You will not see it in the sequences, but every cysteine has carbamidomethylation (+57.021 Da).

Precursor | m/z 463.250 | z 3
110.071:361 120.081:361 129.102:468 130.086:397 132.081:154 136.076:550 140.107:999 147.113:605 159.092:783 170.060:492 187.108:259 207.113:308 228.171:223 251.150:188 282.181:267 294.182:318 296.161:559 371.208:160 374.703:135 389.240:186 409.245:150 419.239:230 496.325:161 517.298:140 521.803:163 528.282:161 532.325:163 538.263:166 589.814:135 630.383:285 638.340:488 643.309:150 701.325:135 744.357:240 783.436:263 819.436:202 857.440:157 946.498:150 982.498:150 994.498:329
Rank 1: WK(+56.03)AYDATHLVK
Conf.: 0.90
Alternatives: none
Chemical formula: C66H98N16O17; Calculated monoisotopic mass: 1386.7296 Da; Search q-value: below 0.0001; From protein: S-formylglutathione hydrolase (ESD, P10768); Location: 199-209
Peak annotations:
147.113 → y1+
496.325 → y4+
783.436 → y7+
946.498 → y8+
371.208 → b2+
129.102 → y1-H2O+
130.086 → y1-NH3+
228.171 → y2-H2O+
110.071 → immonium H
136.076 → immonium Y
159.092 → immonium W

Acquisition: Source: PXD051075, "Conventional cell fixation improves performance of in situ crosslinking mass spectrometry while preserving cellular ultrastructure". The study's record names Escherichia coli and Homo sapiens. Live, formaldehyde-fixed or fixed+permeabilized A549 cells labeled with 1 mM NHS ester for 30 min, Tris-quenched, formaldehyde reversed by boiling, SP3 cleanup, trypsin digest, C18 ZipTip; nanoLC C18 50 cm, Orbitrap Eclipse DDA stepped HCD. Conditions of this sample: strain: A549; material: cells; treatment: no fixation; dose: 1 mM labeling reagent; time: 30 min labeling; medium: Ham's F-12K with 10% FBS. Digestion: trypsin. The spectra come from Orbitrap Eclipse, and fragmentation was by HCD.